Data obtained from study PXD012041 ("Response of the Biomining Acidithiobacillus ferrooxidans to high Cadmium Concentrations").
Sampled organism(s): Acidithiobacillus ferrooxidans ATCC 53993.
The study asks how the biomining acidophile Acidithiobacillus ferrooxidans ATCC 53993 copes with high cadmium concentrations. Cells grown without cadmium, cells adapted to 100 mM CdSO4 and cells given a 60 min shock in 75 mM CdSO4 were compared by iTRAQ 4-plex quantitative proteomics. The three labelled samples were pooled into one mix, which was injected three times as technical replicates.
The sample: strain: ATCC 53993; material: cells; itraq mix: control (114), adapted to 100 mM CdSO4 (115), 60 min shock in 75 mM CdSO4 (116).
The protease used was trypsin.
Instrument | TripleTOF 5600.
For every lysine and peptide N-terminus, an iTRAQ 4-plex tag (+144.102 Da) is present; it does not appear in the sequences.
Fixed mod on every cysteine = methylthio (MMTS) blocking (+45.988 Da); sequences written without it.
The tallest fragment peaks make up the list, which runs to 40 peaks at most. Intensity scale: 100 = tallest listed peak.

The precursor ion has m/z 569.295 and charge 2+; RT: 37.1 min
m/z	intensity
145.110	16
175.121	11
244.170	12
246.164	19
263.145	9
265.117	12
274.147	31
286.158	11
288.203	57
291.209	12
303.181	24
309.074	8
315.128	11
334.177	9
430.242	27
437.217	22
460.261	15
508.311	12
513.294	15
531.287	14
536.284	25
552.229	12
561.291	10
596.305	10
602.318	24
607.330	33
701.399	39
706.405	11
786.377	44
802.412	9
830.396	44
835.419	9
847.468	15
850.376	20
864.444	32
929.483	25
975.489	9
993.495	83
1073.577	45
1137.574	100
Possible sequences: {"EYVAVEQR": 0.99}
Chemical formula: C47[13C]3H80N13[15N]O16
Matched intensity: 31%
Bond coverage: 6 of 7
Protein: DNA topoisomerase 1 (topA, A0A179B7D9)
Position in protein: 504-511
Order not fixed by the main ion series: V5-E6
Matched peaks:
  701.40 y(6)
  607.33 b(4)
  864.44 y(7)
  274.15 b(1)
  536.28 b(3)
  602.32 y(5)
  303.18 y(2)
  437.22 b(2)
  145.11 cleaved tag
  531.29 y(4)
  175.12 y(1)
  835.42 b(6)
  334.18 int YVA